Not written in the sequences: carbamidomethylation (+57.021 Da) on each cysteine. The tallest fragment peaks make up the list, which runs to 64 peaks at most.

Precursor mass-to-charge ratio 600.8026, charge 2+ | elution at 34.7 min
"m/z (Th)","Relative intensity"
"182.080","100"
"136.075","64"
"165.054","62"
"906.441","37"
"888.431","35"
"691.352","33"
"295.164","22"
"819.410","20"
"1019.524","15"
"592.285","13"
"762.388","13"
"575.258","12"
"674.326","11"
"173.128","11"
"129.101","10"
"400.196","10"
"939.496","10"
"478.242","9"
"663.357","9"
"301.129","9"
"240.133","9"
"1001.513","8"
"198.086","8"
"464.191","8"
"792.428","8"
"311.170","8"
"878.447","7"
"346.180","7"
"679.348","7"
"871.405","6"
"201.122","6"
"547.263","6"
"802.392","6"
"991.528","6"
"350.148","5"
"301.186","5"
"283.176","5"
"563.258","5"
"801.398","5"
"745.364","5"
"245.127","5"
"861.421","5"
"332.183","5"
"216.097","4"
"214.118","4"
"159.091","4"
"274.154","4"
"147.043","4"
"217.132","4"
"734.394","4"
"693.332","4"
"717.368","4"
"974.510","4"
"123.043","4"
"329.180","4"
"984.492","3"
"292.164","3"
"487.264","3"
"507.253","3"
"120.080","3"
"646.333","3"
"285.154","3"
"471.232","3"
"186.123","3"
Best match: KYWNVAGSLY
Match confidence: 0.99
Also possible: none close
Modified residues: none
Calculated mass: 1199.5975 Da
Explained intensity: 73%
Protein match: Uncharacterized protein (Fjoh_3442, A5FEB7)
Observed mass: 1199.591 Da
Matched peaks: 182.080 -> y1, 295.164 -> y2, 292.164 -> b2, 478.242 -> b3, 592.285 -> b4, 691.352 -> b5, 346.180 -> b5(2+), 762.388 -> b6, 819.410 -> b7, 906.441 -> b8, 1019.524 -> b9, 274.154 -> b2-18, 575.258 -> b4-17, 674.326 -> b5-17, 745.364 -> b6-17, 801.398 -> b7-18, 888.431 -> b8-18, 1001.513 -> b9-18, 663.357 -> a5, 734.394 -> a6, 878.447 -> a8, 991.528 -> a9, 173.128 -> int(SL-28), 186.123 -> int(NV-28), 198.086 -> int(AGS-18), 201.122 -> int(SL), 214.118 -> int(NV), 216.097 -> int(AGS), 285.154 -> int(NVA), 301.129 -> int(WN), 329.180 -> int(AGSL), 350.148 -> int(YW), 400.196 -> int(WNV), 464.191 -> int(YWN), 471.232 -> int(WNVA), 563.258 -> int(YWNV), 136.075 -> Imm-Y, 159.091 -> Imm-W

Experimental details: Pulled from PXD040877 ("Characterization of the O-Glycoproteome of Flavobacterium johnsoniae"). The specimen is from Flavobacterium johnsoniae UW101. Recorded for this sample: strain: UW101; material: soluble fraction; extract: SDS-PAGE gel bands, trypsin digest. Proteolysis: trypsin. MS/MS acquired on Orbitrap Fusion Lumos.